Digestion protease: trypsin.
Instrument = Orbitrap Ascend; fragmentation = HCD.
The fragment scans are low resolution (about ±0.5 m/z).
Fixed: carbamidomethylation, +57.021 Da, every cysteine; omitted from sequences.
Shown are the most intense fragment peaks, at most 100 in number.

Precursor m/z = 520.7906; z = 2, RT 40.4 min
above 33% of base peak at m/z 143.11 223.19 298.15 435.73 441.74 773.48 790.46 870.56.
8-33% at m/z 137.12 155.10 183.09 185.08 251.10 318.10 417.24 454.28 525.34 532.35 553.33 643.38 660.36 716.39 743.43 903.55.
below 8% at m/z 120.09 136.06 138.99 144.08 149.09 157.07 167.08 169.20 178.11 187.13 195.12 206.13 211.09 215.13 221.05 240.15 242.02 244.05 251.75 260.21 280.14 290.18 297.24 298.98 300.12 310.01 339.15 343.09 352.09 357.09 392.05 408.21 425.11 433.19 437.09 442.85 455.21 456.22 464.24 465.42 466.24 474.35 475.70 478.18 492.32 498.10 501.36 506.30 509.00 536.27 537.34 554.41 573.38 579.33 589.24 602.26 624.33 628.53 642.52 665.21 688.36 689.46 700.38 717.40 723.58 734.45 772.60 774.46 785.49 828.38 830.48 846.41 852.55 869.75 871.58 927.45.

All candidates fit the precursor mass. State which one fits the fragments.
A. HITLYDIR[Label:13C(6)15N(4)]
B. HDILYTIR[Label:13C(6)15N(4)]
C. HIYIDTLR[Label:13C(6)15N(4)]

A, that is, HITLYDIR[Label:13C(6)15N(4)]. Tally of matched b and y ions: 10 for A, 6 for B and 7 for C.

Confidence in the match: 99%
Annotation: 185.08 = y1, 298.15 = y2, 689.46 = y5, 790.46 = y6, 903.55 = y7, 251.10 = b2, 352.09 = b3, 465.42 = b4, 743.43 = b6, 167.08 = y1-H2O, 223.19 = a2, 136.06 = imm Y